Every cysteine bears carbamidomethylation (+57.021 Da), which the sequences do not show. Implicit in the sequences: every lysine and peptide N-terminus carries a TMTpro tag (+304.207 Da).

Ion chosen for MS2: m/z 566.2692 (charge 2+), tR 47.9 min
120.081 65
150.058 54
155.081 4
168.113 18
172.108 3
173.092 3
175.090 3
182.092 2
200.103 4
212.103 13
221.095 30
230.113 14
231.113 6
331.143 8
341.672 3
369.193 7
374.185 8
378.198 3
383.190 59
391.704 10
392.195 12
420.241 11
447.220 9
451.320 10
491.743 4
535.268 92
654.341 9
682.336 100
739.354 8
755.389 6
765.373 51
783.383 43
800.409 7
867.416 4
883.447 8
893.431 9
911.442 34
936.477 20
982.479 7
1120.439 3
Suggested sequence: DDFTQAM (almost certain, 99%)
Explained intensity: 73%
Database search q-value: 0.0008
Specificity: one end was not made by the enzyme
Order not shown by the fragments: none
Fragment matches: {"imm(F)": 120.081, "y1": 150.058, "internal-QA-CO": 172.108, "internal-QA": 200.103, "internal-TQ-H2O": 212.103, "y2": 221.095, "internal-TQ": 230.113, "y3-H2O": 331.143, "b1": 420.241, "b2": 535.268, "a3": 654.341, "b3": 682.336, "a4": 755.389, "b4-H2O": 765.373, "b4": 783.383, "a5": 883.447, "b5-H2O": 893.431, "b5": 911.442, "b6": 982.479}

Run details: The specimen is from Mus musculus. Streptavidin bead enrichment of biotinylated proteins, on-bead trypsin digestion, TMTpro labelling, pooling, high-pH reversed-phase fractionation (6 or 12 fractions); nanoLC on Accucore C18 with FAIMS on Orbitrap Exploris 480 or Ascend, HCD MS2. Conditions of this sample: extract: streptavidin-enriched biotinylated proteins; fraction: fraction 1. Protein digestion was performed with trypsin. Ions fragmented via HCD.